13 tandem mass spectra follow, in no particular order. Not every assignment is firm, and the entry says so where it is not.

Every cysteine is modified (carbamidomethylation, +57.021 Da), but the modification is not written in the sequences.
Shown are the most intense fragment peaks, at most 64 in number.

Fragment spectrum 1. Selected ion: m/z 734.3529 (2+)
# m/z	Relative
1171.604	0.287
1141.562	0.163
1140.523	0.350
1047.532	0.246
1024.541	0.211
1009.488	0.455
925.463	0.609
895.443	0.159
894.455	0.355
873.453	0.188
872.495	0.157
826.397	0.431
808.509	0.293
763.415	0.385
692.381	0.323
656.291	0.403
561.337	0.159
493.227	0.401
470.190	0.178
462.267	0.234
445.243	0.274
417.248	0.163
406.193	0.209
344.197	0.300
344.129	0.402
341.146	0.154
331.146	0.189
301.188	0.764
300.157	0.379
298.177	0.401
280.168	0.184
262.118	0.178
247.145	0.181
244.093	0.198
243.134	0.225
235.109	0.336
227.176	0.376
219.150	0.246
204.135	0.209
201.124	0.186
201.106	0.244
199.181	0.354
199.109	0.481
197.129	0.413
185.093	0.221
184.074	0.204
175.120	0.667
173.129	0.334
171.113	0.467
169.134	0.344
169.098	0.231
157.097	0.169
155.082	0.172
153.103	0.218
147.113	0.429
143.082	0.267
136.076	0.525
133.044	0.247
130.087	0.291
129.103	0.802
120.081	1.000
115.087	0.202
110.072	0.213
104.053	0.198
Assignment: AASPMDMAMVSSLR selected as M+1 (prob. 0.90)
Formula: C59H103N17O20S3; Neutral mass: 1466.691 Da (M+1 peak)
Fragment matches:
175.120	y1
1009.488	y9
763.415	y7
894.455	y8
1140.523	y10
692.381	y6
445.243	y4-17
143.082	b2
462.267	y4
115.087	a2
104.053	imm M
561.337	y5

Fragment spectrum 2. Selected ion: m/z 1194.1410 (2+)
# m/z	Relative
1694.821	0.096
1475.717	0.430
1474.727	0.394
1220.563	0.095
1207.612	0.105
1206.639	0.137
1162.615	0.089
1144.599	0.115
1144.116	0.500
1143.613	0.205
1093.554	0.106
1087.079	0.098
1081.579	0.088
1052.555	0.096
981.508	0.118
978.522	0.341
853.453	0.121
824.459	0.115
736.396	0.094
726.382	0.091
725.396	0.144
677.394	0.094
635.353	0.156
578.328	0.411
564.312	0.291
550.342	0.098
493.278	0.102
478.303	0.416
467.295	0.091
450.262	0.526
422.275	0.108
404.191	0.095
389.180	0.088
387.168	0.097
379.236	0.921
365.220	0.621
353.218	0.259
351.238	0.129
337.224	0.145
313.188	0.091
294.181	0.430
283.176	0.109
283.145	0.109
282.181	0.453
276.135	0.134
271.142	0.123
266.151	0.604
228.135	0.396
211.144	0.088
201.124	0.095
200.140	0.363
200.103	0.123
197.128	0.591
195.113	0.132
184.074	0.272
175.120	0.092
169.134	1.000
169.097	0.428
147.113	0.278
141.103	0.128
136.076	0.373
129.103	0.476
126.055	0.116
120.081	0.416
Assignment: VPPALAQFQ(deam)QVLDKNTAAQAFK selected as M+1 (prob. 0.35); or VPPALAQFQQ(deam)VLDKNTAAQAFK selected as M+1 (prob. 0.30); or VPPALAQFQQVLDKNTAAQAFK selected as M+2 (prob. 0.25)
Either deamidation, or the instrument picked a heavier isotope.
Neutral mass: 2386.267 Da (M+1 peak)
Fragment matches, assuming the first:
169.134	a2
379.236	internal-PPAL
365.220	b4
266.151	internal-PPA
197.128	b2
1144.116	y21^2
129.103	y1-18
282.181	internal-PAL
294.181	b3
478.303	b5
120.081	imm F
578.328	internal-PPALAQ
978.522	y9
564.312	y5
147.113	y1
353.218	internal-PALA
635.353	y6
337.224	a4
1206.639	y11
271.142	internal-AAQ
824.459	b8
1093.554	y10
493.278	y4
1087.079	y20-17^2
736.396	y7
677.394	b7
313.188	internal-LAQ
1162.615	b11-18
1081.579	b10

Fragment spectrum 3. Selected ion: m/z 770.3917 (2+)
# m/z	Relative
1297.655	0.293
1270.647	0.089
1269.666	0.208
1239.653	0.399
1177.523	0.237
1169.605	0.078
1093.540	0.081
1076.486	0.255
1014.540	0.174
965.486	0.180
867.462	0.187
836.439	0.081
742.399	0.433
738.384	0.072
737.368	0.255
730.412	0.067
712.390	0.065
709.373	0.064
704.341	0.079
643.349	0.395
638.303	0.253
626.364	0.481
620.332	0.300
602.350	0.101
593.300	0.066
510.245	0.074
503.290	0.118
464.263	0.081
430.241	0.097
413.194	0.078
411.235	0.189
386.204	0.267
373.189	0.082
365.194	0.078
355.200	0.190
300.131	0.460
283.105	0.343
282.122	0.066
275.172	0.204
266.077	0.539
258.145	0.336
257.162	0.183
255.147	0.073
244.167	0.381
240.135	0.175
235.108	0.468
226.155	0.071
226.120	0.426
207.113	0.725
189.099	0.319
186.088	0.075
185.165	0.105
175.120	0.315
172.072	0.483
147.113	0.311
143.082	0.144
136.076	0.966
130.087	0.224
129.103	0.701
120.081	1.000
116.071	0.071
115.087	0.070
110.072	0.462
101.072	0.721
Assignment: NGQPQFHQVVEQK selected as M+1 (prob. 0.99)
Formula: C67H103N21O21; Neutral mass: 1538.769 Da (M+1 peak)
Fragment matches:
120.081	imm F
101.072	imm Q
129.103	y1-18
172.072	b2
110.072	imm H
300.131	b3
1239.653	y10
283.105	b3-17
258.145	y2-17
147.113	y1
620.332	y10^2
386.204	y3-18
638.303	internal-PQFHQ
130.087	y1-17
275.172	y2
257.162	y2-18
1014.540	y8
602.350	y5
373.189	internal-PQF
464.263	internal-HQVV
365.194	internal-HQV
413.194	internal-QFH
510.245	b9-17^2
730.412	y6
282.122	b3-18

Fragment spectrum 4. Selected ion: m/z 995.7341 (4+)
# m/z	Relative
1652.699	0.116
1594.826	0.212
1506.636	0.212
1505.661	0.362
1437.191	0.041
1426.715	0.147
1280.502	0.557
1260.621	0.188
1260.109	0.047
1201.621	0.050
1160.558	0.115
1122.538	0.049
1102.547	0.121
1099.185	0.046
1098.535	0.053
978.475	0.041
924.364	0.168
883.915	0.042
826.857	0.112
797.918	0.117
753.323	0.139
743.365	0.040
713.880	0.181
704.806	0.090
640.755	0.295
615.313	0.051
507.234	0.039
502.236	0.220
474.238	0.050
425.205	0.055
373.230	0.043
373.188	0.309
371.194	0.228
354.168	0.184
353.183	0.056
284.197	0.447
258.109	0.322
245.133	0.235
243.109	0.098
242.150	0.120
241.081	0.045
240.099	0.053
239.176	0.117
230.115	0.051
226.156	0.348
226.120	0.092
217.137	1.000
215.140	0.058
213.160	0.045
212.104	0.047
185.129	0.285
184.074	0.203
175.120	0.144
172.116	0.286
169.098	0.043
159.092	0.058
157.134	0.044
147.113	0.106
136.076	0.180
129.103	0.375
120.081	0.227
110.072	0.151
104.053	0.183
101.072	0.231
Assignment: MIQELASYGIDTHSIVVN(deam)QLLFPKPGSDCEQCTAR selected as M+1 (prob. 0.65); or MIQELASYGIDTHSIVVNQ(deam)LLFPKPGSDCEQCTAR selected as M+1 (prob. 0.20); or anything else (prob. 0.15)
Neutral mass: 3978.907 Da (M+1 peak)
Fragment matches, assuming the first:
217.137	a2
1280.502	y11
1505.661	y13
226.156	internal-PK
258.109	internal-QE
373.188	b3
640.755	y11^2
185.129	internal-LA
245.133	b2
101.072	imm Q
371.194	internal-IQE
120.081	imm F
502.236	b4
1260.621	y22^2
104.053	imm M
136.076	imm Y
924.364	y7
110.072	imm H
175.120	y1
753.323	y13^2
242.150	internal-IQ
1652.699	y14
1160.558	y20^2
826.857	y14^2
704.806	y12^2
353.183	internal-IQE-18
1098.535	y29^3
240.099	internal-QE-18
230.115	internal-QE-28
615.313	b5
474.238	a4
213.160	internal-IV
157.134	internal-LA-28
1437.191	y25^2
978.475	b18-17^2
507.234	y4

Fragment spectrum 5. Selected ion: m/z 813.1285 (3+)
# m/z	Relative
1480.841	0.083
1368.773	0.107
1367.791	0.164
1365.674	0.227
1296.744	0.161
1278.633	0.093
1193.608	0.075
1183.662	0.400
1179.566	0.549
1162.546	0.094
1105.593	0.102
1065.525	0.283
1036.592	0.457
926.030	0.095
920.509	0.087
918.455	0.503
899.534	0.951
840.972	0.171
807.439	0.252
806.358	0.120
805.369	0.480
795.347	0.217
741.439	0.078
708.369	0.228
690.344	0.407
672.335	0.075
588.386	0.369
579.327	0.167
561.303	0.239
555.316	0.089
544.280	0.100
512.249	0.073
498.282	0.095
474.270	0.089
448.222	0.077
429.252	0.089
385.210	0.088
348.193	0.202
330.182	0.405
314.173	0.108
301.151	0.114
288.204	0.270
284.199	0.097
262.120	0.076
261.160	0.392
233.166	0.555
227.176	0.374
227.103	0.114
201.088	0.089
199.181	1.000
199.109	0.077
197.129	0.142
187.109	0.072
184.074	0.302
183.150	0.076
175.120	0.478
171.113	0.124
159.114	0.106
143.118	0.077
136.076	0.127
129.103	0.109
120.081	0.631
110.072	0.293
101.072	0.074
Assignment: LLGSGSAGIAELAIFHPVDTIAKR selected as M+1 (prob. 0.99)
Formula: C110H182N30O32; Neutral mass: 2436.364 Da (M+1 peak)
Fragment matches:
199.181	a2
899.534	y8
120.081	imm F
233.166	internal-IF-28
175.120	y1
1036.592	y9
1183.662	y10
261.160	internal-IF
227.176	b2
588.386	y5
110.072	imm H
840.972	y15^2
1367.791	y12
1296.744	y11
197.129	internal-PV
171.113	internal-LG
314.173	internal-IAE
1105.593	y22^2
284.199	b3
926.030	y17^2
201.088	internal-AE
385.210	internal-AELA
1480.841	y13
143.118	internal-LG-28

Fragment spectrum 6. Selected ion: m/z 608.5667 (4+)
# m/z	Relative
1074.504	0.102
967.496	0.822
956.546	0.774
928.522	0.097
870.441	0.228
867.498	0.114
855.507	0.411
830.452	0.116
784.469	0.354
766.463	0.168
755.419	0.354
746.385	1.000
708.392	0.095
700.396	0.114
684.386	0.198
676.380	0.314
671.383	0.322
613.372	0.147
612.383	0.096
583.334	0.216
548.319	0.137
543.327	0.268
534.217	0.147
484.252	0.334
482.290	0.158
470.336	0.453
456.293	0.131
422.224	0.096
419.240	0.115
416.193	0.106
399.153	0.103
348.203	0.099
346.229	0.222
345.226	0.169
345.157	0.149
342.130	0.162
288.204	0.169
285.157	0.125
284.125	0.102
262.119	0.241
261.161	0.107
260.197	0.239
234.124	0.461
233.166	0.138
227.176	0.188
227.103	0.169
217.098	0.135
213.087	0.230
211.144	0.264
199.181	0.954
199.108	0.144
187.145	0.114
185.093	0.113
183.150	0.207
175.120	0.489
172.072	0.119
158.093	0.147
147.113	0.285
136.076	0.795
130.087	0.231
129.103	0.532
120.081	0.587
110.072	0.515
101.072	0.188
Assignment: IIPLHSLQPEDGYPDATTGHLR selected as M+1 (prob. 0.90)
Formula: C108H168N30O34; Neutral mass: 2430.238 Da (M+1 peak)
Fragment matches:
199.181	a2
967.496	y9
136.076	imm Y
110.072	imm H
175.120	y1
755.419	y7
484.252	y9^2
676.380	internal-PLHSLQ
870.441	y8
583.334	y5
684.386	y6
227.176	b2
101.072	imm Q
288.204	y2
342.130	internal-PED
482.290	y4
158.093	y1-17
548.319	internal-PLHSL
399.153	internal-PEDG
284.125	internal-PDA
348.203	internal-PLH

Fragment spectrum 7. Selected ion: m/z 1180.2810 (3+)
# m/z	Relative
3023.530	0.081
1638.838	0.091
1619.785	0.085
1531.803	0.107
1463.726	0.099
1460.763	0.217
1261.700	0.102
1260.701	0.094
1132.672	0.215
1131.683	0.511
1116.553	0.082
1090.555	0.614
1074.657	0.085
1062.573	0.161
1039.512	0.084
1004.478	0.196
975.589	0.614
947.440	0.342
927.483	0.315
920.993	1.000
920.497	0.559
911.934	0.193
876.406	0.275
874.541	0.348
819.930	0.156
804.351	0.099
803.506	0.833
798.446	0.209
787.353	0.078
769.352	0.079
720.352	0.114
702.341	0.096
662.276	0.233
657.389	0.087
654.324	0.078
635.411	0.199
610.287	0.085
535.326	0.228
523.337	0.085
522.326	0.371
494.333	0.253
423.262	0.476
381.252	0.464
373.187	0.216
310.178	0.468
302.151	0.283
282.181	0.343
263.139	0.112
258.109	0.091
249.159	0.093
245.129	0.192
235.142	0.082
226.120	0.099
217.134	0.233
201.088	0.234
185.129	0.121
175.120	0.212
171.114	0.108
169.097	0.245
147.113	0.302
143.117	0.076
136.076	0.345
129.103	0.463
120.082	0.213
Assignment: VADKLRDEYPFGASSDAALAEAEGVTAPAIVLYK selected as M+1 (prob. 0.99)
Formula: C159H249N39O52; Neutral mass: 3537.821 Da (M+1 peak)
Fragment matches:
803.506	y7
975.589	y9
1090.555	b9
1131.683	y11
423.262	y3
310.178	y2
381.252	internal-PAIV
129.103	y1-18
522.326	y4
874.541	y8
136.076	imm Y
282.181	internal-PAI
947.440	b18^2
927.483	b8
147.113	y1
302.151	internal-PFG
876.406	b16^2
494.333	internal-PAIVL
169.097	internal-AP
201.088	internal-AE
217.134	internal-PF-28
373.187	internal-PFGA
120.082	imm F
798.446	b7
635.411	y5
911.934	b17^2
245.129	internal-PF
185.129	internal-AL
171.114	b2
1261.700	y12+i
1260.701	y12
258.109	internal-DAA
657.389	y13-18^2
1074.657	y10
1619.785	b15-17
1039.512	b20^2
143.117	a2

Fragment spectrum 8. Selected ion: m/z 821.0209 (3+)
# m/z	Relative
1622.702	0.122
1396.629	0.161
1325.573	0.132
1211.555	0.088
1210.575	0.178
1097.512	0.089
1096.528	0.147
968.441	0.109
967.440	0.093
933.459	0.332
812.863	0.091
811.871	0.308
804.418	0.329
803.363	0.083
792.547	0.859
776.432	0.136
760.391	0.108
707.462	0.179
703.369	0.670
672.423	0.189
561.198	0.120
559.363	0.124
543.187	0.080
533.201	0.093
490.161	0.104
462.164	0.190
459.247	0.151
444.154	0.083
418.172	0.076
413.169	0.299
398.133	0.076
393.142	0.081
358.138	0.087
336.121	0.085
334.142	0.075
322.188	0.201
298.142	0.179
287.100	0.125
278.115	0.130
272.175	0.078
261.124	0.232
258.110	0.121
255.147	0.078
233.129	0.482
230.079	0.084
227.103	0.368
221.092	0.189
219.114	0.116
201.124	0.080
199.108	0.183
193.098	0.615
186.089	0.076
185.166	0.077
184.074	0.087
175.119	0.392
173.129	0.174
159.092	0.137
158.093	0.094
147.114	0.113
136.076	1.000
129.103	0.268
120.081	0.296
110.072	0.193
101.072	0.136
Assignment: GYGDNAPYPEADNYETPFHFR selected as M+1 (prob. 0.80); or GYGDN(deam)APYPEADNYETPFHFR (prob. 0.20)
Either deamidation, or the instrument picked a heavier isotope.
Neutral mass: 2460.041 Da (M+1 peak)
Fragment matches, assuming the first:
136.076	imm Y
703.369	y5
193.098	a2
233.129	internal-PY-28
175.119	y1
227.103	internal-PE
933.459	y7
804.418	y6
811.871	y13^2
413.169	internal-PEAD
120.081	imm F
261.124	internal-PY
322.188	y2
110.072	imm H
221.092	b2
199.108	internal-TP
298.142	internal-PEA
1210.575	y9
1396.629	y11
459.247	y3
1096.528	y8
278.115	b3
287.100	internal-GDN
561.198	b6-17
968.441	y16-18^2
490.161	b5-17
158.093	y1-17
358.138	internal-GDNA
336.121	internal-YGD
230.079	internal-DN
803.363	y13-17^2
393.142	b4
186.089	internal-NA

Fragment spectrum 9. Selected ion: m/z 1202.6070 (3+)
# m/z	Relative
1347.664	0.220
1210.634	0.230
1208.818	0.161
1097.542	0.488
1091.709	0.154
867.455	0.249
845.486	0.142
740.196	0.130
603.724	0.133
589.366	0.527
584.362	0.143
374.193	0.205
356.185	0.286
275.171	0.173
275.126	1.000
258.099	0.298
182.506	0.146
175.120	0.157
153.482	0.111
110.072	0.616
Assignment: HHVMTFTIEDGLNALSDVIYHLETYDVTTIR selected as M+2 (prob. 0.85); or HHVMTFTIEDGLN(deam)ALSDVIYHLETYDVTTIR selected as M+1 (prob. 0.05)
Either deamidation, or the instrument picked a heavier isotope.
Formula: C161H247N41O51S; Neutral mass: 3604.799 Da (M+2 peak)
Fragment matches, assuming the first:
275.126	b2
110.072	imm H
589.366	y5
1097.542	y9
356.185	b3-18
867.455	y7
1210.634	y10
1347.664	y11
374.193	b3
175.120	y1

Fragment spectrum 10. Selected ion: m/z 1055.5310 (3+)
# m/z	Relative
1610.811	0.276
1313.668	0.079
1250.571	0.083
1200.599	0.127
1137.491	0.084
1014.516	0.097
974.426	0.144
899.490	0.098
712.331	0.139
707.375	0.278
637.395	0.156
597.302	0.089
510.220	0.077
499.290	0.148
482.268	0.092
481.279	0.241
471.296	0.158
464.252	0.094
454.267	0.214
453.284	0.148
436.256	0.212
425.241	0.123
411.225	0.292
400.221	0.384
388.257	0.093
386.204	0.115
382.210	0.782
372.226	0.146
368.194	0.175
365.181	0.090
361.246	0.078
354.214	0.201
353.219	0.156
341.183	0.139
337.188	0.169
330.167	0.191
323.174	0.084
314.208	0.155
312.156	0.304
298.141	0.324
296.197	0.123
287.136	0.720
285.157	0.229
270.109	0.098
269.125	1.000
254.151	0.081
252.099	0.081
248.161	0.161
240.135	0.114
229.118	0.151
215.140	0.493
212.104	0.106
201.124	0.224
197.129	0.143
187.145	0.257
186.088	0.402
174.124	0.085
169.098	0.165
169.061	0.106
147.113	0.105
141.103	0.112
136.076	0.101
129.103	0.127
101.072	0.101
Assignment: DLTLSEVPLAPWMHDVFLGYGDPAGATYK selected as M+1 (prob. 0.60); or anything else (prob. 0.40)
Neutral mass: 3163.571 Da (M+1 peak)
Fragment matches:
312.156	b3-18
411.225	y3
707.375	y7
201.124	a2
330.167	b3
229.118	b2
129.103	y1-18
425.241	b4-18
147.113	y1
136.076	imm Y
464.252	y4-18

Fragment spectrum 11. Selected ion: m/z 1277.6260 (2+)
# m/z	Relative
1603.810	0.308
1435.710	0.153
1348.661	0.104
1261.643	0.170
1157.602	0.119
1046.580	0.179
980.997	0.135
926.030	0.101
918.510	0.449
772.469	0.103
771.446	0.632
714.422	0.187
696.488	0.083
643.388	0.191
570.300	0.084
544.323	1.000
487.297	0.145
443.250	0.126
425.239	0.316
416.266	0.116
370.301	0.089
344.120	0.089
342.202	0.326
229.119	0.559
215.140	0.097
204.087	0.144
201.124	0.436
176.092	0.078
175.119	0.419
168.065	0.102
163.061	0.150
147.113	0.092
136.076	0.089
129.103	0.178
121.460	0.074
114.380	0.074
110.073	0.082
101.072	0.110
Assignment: DLLTYGGDNPASSSQQFGAVGAQLR selected as M+2 (prob. 0.98)
Formula: C109H170N32O39; Neutral mass: 2553.237 Da (M+2 peak)
Fragment matches:
544.323	y5
771.446	y8
229.119	b2
918.510	y9
201.124	a2
175.119	y1
342.202	b3
425.239	b4-18
1603.810	y16
643.388	y6
714.422	y7
1046.580	y10
1261.643	y12
1435.710	y14
487.297	y4
443.250	b4
1157.602	y11-17
416.266	y3
101.072	imm Q
215.140	internal-LT
344.120	internal-GGDN
136.076	imm Y

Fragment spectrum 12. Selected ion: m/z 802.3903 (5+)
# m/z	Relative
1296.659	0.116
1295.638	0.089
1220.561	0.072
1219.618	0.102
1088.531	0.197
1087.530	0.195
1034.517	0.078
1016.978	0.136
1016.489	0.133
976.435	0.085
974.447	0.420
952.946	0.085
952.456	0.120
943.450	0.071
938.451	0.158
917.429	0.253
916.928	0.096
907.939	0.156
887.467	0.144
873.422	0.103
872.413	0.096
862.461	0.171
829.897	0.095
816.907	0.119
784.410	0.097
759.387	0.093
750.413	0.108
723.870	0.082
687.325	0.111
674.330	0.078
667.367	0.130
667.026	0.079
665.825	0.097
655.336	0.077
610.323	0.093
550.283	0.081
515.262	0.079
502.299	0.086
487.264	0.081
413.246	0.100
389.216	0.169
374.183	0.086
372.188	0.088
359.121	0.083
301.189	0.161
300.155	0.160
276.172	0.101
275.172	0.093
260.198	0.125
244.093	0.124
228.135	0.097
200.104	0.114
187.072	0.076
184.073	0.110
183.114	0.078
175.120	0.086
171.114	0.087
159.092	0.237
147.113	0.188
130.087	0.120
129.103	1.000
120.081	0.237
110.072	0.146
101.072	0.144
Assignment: KAAAALSSLDSNREDESSAQVDQDAVQNAFHSLSTAGSK selected as M+2 (prob. 0.90)
Formula: C164H265N51O66; Neutral mass: 4006.915 Da (M+2 peak)
Fragment matches:
129.103	y1-18
917.429	b18^2+i
120.081	imm F
1088.531	y11-17
1087.530	y21^2
147.113	y1
938.451	y18^2
907.939	b18-18^2
110.072	imm H
101.072	imm Q
887.467	y9
1016.489	b20^2
952.456	b19^2
130.087	y1-17
816.907	y16^2
750.413	y8
873.422	b17^2
1219.618	y12
413.246	b5
665.825	y13-17^2
916.928	b18^2
872.413	y17-17^2
829.897	b16^2
759.387	y15^2
359.121	internal-DQD
723.870	y14^2
550.283	y6
1034.517	y10
183.114	b2-17
674.330	y13^2
943.450	b19-18^2

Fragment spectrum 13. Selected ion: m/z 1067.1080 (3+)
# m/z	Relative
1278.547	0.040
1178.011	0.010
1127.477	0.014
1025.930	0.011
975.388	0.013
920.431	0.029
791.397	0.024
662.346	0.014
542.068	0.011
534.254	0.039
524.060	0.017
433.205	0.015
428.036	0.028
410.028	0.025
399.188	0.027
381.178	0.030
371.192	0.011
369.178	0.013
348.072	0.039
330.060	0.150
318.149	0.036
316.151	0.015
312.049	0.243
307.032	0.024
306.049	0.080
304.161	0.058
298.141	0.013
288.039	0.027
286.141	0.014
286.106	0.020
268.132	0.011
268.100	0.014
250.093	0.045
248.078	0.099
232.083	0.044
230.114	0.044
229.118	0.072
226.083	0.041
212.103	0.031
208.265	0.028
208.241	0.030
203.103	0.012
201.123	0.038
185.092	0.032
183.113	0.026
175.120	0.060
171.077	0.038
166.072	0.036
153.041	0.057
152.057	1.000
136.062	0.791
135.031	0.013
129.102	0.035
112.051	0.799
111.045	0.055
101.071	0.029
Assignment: LDSTQTTTTTTTTNGNS(ph)DGGEDEEKTEER selected as M+1 (prob. 0.40); or LDSTQTTTTTTT(ph)TNGNSDGGEDEEKTEER selected as M+1 (prob. 0.20); or LDSTQTTTTTTTT(ph)NGNSDGGEDEEKTEER selected as M+1 (prob. 0.15); or LDSTQTTTTTT(ph)TTNGNSDGGEDEEKTEER selected as M+1 (prob. 0.05); or anything else (prob. 0.20)
The fragments leave the site open.
Neutral mass: 3198.302 Da (M+1 peak)
Fragment matches, assuming the first:
229.118	b2
175.120	y1
304.161	y2
1278.547	y11
534.254	y4
201.123	a2
101.071	imm Q
920.431	y7
399.188	b4-18
791.397	y6
316.151	b3
433.205	y3
662.346	y5
298.141	b3-18
975.388	y18-98^2
1025.930	y19-98^2

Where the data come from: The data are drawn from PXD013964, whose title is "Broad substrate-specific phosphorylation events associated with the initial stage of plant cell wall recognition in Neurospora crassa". In terms of species, the sample is from Neurospora crassa. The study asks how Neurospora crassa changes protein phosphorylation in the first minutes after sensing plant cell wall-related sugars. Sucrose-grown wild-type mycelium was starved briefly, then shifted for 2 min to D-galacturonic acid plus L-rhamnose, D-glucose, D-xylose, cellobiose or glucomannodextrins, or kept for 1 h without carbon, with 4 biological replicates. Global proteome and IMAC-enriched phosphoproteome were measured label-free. The digest was prepared with trypsin. These spectra were measured on Q Exactive.